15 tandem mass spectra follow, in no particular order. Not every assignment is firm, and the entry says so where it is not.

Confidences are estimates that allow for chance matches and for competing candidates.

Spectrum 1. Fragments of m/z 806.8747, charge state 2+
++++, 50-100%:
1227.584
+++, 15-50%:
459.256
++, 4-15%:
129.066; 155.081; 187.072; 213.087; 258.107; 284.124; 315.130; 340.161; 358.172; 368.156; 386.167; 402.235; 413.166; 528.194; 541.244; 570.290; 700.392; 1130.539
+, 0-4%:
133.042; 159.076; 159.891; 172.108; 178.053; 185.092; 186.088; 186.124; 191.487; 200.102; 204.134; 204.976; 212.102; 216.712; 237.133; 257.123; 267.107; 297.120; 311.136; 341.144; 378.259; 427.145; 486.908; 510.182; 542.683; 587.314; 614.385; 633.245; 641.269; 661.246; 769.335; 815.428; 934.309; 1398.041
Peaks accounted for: nothing assigned
ID: unassigned

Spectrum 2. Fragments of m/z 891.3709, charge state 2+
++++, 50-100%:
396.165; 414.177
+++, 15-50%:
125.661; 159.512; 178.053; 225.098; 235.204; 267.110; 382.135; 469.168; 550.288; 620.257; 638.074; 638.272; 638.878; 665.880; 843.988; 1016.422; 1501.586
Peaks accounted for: {"b3": 414.177, "b3-H2O": 396.165, "b12-H2O": 1501.586, "internal HS": 225.098, "b5": 638.272, "b5-H2O": 620.257, "internal SHED": 469.168, "internal HED": 382.135, "internal HE": 267.110}
ID: EFHSHEFHSHEDML
Confidence: 0.60

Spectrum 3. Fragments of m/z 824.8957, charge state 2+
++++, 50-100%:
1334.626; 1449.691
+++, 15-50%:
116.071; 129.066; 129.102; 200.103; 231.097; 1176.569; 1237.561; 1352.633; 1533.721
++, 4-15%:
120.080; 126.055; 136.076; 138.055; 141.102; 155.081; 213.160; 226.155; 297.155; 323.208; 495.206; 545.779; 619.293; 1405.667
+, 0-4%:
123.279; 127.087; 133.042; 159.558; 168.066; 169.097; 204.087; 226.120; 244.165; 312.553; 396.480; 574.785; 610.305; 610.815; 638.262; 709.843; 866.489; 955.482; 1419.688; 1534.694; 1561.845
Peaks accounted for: {"y12": 1449.691, "y11-H2O": 1334.626, "b14": 1533.721, "y11": 1352.633, "b11": 1176.569, "y1": 116.071, "b2": 129.066, "y2": 231.097, "y10-H2O": 1237.561, "b3": 200.103, "internal AP-CO": 141.102, "b4": 297.155, "y10-H2O++": 619.293, "imm(F)": 120.080, "internal PK": 226.155, "internal PPK": 323.208, "b13++": 709.843, "internal AP": 169.097}
ID: GAAPPKQEFLDIEDP with a sodium ion in place of a proton (+21.982 Da); the site is not settled
Confidence: 0.40

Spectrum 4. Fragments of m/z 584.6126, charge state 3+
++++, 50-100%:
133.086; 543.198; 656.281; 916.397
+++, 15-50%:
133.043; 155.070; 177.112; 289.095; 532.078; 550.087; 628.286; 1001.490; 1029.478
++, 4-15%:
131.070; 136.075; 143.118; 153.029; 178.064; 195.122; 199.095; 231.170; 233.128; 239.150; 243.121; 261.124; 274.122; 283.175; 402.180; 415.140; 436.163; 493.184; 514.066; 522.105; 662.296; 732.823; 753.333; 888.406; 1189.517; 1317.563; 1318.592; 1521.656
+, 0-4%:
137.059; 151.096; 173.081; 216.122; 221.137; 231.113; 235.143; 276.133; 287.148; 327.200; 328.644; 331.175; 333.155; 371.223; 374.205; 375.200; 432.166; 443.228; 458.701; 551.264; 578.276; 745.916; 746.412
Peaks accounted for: {"b5": 656.281, "b7": 916.397, "b4": 543.198, "b8": 1029.478, "a5": 628.286, "internal C[+57.0215]Q": 289.095, "a1": 133.043, "a8": 1001.490, "a7": 888.406, "imm(Y)": 136.075, "b12": 1521.656, "b6": 753.333, "b9": 1189.517, "internal PYIC[+57.0215]Q": 662.296, "b3-NH3": 415.140, "b10": 1317.563, "internal PY": 261.124, "internal PY-CO": 233.128, "y2": 231.170, "internal C[+57.0215]QFG": 493.184, "internal IC[+57.0215]": 274.122, "internal IC[+57.0215]Q": 402.180, "internal C[+57.0215]QF": 436.163, "b11++": 732.823, "internal QF": 276.133, "internal QFG": 333.155, "b7++": 458.701, "b5++": 328.644, "b3": 432.166, "internal LPY": 374.205}
ID: C[+57.0215]RDQ[-17.0265]LPYIC[+57.0215]QFGIV
Confidence: 0.75

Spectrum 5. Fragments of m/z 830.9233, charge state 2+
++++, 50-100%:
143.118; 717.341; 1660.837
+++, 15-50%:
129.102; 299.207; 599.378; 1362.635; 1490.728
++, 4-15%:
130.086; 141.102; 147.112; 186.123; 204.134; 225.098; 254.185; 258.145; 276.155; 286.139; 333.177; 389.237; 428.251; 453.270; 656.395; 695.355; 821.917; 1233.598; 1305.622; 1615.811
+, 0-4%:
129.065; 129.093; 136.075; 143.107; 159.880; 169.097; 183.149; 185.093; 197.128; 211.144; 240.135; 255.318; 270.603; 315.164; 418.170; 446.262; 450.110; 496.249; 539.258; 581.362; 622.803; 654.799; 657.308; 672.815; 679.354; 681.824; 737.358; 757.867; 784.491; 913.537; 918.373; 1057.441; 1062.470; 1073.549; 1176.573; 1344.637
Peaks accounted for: nothing assigned
ID: unknown

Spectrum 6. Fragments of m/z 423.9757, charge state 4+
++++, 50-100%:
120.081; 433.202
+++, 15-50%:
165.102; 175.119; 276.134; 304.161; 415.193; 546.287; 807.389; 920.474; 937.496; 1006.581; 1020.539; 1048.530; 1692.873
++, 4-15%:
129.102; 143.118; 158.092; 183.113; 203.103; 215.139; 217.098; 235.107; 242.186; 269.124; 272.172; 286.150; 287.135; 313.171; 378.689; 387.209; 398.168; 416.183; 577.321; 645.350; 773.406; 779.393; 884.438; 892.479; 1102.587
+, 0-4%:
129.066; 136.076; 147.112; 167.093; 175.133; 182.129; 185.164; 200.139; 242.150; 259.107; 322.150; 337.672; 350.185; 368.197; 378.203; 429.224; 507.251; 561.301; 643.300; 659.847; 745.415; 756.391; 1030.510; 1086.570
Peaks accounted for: {"imm(F)": 120.081, "y3": 433.202, "y2": 304.161, "b6": 807.389, "b8": 1048.530, "y1": 175.119, "y4": 546.287, "b7": 920.474, "a8": 1020.539, "precursor": 1692.873, "b2": 276.134, "y3-H2O": 415.193, "a6": 779.393, "a7": 892.479, "y1-NH3": 158.092, "y5": 645.350, "y6": 773.406, "y2-NH3": 287.135, "y6++": 387.209, "y2-H2O": 286.150, "b8-H2O": 1030.510, "y6-H2O++": 378.203, "y6-NH3": 756.391, "internal LQ": 242.150, "b2-NH3": 259.107, "y10++": 659.847, "b8+++": 350.185}
ID: FQVHTH[+57.0215]LQVIEER
Confidence: 0.35
Next best: FQVH[+57.0215]THLQVIEER [0.35]
The peaks do not settle the modification site.

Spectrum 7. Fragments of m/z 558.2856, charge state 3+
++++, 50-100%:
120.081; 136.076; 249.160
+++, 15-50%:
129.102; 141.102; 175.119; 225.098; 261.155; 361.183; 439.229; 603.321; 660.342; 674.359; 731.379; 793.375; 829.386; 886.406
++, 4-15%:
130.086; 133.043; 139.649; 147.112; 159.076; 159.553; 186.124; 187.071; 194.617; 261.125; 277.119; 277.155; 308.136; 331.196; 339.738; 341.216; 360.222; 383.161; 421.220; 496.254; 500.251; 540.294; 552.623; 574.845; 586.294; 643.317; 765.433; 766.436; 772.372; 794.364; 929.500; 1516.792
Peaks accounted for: nothing assigned
ID: no reliable match

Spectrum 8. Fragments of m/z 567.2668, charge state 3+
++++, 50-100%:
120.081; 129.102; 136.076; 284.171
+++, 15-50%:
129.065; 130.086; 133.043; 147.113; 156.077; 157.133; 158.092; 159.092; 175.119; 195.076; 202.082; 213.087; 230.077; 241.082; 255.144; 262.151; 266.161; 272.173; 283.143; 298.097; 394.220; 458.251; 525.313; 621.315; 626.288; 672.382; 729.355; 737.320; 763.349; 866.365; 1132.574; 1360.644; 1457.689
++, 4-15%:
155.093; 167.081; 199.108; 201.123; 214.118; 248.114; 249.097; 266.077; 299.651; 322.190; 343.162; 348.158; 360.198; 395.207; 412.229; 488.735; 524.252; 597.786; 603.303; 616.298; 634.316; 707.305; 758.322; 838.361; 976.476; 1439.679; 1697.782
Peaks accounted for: {"imm(F)": 120.081, "imm(Y)": 136.076, "b2": 230.077, "y1": 175.119, "y2": 262.151, "y6": 763.349, "a2": 202.082, "y1-NH3": 158.092, "y8": 976.476, "y5-H2O": 616.298, "y10++": 597.786, "y5": 634.316, "y9++": 524.252, "b7": 838.361, "y8++": 488.735, "b3": 343.162}
ID: [+57.0215]-GDLYFANVEEKDSR
Confidence: 0.60
Next best: GD[+57.0215]LYFANVEEKDSR [0.10]
The peaks do not settle the modification site.

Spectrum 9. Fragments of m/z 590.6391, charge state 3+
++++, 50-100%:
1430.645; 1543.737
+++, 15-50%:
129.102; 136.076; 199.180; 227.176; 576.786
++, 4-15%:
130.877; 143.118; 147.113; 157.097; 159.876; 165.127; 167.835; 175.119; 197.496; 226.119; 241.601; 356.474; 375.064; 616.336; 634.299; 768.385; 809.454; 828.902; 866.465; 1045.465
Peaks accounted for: {"y14": 1543.737, "y13": 1430.645, "imm(Y)": 136.076, "internal GV-CO": 129.102, "a2": 199.180, "b2": 227.176, "y11++": 576.786, "y1": 175.119, "y12++": 634.299, "y15++": 828.902, "y6": 616.336, "internal GV": 157.097}
ID: LLIYDASNLETGVPSR with a sodium ion in place of a proton (+21.982 Da) (unlocalised)
Confidence: 0.40

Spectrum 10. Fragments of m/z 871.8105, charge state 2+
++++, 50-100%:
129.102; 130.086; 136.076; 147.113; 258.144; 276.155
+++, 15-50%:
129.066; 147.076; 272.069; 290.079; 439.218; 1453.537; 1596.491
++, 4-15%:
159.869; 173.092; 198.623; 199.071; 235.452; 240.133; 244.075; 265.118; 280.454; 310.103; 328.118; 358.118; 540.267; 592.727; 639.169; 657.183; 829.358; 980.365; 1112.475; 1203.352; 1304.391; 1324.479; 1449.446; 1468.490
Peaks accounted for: {"imm(Y)": 136.076, "y1": 147.113, "y1-NH3": 130.086, "y1-H2O": 129.102, "y2-H2O": 258.144, "y2": 276.155, "b2": 290.079, "b2-H2O": 272.069, "y3": 439.218, "y11": 1453.537, "b12": 1596.491, "y7": 980.365, "y4": 540.267, "b10": 1304.391, "b9": 1203.352, "y10": 1324.479, "b11-H2O": 1449.446, "internal TY": 265.118}
ID: EC[+57.0215]ETDQEC[+57.0215]ETYEK with a sodium ion in place of a proton (+21.982 Da); the site is not settled
Confidence: 0.90
From protein: WAP, Kazal, immunoglobulin, Kunitz and NTR domain-containing protein 2 (WFIKKN2, Q8TEU8)

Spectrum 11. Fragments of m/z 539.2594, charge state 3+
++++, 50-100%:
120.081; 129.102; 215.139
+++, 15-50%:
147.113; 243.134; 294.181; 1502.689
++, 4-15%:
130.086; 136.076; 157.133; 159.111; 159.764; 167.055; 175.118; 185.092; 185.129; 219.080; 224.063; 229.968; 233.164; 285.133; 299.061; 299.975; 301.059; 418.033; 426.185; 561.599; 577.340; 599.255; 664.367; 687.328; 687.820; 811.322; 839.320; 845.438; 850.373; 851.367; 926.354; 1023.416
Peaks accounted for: {"imm(F)": 120.081, "a2": 215.139, "y1-H2O": 129.102, "y1": 147.113, "y2": 294.181, "y13": 1502.689, "b2": 243.134, "y1-NH3": 130.086, "y6": 664.367, "a7": 811.322, "y12++": 687.328, "internal AL-CO": 157.133, "b7": 839.320, "y5": 577.340, "internal AL": 185.129, "internal SP": 185.092}
ID: LEDMEQALSPSVFK and a sodium ion in place of a proton (+21.982 Da), position not fixed by the fragments
Confidence: 0.90
From protein: Plasma protease C1 inhibitor (SERPING1, P05155)

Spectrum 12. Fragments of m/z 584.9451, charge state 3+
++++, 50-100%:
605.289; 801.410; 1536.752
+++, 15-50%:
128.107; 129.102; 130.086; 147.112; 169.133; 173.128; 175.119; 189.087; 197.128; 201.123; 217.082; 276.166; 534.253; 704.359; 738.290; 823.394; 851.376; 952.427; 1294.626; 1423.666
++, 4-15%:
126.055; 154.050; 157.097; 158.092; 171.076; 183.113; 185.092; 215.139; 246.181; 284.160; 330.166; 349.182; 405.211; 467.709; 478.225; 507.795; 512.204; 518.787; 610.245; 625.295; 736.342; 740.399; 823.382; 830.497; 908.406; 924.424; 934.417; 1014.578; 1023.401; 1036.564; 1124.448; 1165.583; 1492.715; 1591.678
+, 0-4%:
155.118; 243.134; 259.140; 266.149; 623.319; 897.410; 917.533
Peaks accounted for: {"y7": 801.410, "y5": 605.289, "y13": 1536.752, "a2": 189.087, "b2": 217.082, "y2": 276.166, "y12": 1423.666, "b6": 738.290, "internal PV-CO": 169.133, "y11": 1294.626, "y6": 704.359, "b8": 952.427, "b7": 851.376, "y1": 175.119, "y4": 534.253, "internal PV": 197.128, "a8": 924.424, "b8-H2O": 934.417, "y3": 405.211, "a7": 823.382, "internal LT": 215.139, "y1-NH3": 158.092, "b3": 330.166, "internal EL": 243.134, "y2-NH3": 259.140}
ID: SELEEQLTPVAEETR + a sodium ion in place of a proton (+21.982 Da) (site open)
Confidence: 0.90
From protein: Apolipoprotein E (APOE, P02649)

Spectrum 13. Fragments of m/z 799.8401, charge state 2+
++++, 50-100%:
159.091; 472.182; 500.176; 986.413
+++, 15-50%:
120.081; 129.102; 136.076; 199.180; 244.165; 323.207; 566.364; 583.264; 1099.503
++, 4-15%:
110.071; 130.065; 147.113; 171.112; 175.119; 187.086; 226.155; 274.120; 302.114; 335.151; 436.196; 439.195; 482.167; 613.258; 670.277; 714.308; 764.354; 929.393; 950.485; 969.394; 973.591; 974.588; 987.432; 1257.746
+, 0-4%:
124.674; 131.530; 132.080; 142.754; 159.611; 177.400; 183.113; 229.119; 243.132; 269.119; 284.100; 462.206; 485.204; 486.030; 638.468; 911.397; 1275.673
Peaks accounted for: {"y8": 986.413, "a4": 472.182, "imm(W)": 159.091, "b4": 500.176, "imm(F)": 120.081, "y4": 583.264, "y9": 1099.503, "y7": 929.393, "y3": 436.196, "y1": 175.119, "y5": 714.308, "internal DW": 302.114, "y8-NH3": 969.394, "y2": 335.151, "b6": 670.277, "b4-H2O": 482.167, "internal LG": 171.112, "internal DW-CO": 274.120, "b5": 613.258, "y7-H2O": 911.397, "y8-NH3++": 485.204}
ID: [-18.0106]-ESDWLGQSMFTC[+57.0215]R
Confidence: 0.70

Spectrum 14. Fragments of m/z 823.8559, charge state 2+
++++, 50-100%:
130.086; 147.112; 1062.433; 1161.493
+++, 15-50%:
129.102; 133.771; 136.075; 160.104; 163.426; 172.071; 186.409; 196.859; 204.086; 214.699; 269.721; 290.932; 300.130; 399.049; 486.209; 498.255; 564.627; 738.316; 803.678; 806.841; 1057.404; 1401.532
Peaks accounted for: {"y9": 1062.433, "y1": 147.112, "y1-NH3": 130.086, "y10": 1161.493, "b3": 300.130, "b9": 1057.404, "b2": 172.071, "b4": 486.209, "y1-H2O": 129.102, "y12++": 738.316, "b12": 1401.532, "imm(Y)": 136.075}
ID: GNQWVGYDDQESVK, carrying a sodium ion in place of a proton (+21.982 Da) at an undetermined site
Confidence: 0.90
From protein: Chitinase-3-like protein 1 (CHI3L1, P36222)

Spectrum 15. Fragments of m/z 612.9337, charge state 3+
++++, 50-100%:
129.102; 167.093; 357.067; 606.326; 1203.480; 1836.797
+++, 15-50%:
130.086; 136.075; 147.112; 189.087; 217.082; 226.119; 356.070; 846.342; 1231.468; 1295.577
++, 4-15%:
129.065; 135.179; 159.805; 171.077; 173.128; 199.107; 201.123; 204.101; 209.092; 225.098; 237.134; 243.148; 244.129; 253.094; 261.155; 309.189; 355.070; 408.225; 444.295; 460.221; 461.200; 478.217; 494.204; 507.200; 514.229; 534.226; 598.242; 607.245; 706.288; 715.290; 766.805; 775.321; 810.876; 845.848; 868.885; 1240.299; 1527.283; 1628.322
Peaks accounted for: {"y1-H2O": 129.102, "precursor": 1836.797, "y5": 606.326, "a10": 1203.480, "y1": 147.112, "b2": 217.082, "a2": 189.087, "b10": 1231.468, "y10": 1295.577, "y1-NH3": 130.086, "b14++": 845.848, "y2": 261.155, "b12++": 715.290, "b12-H2O++": 706.288, "y3": 408.225, "internal PTFN": 460.221, "y2-NH3": 244.129}
ID: TDTSHH[+57.0215]DQDHPTFNK
Confidence: 0.15
Next best: TDTSHHDQDH[+57.0215]PTFNK [0.15]
The peaks do not settle the modification site.

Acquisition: The biological source of the sample is Homo sapiens. The proteins were cleaved with trypsin. Acquisition instrument: Q Exactive. Where isotope peaks gave a fragment's charge, it was converted to its singly charged m/z.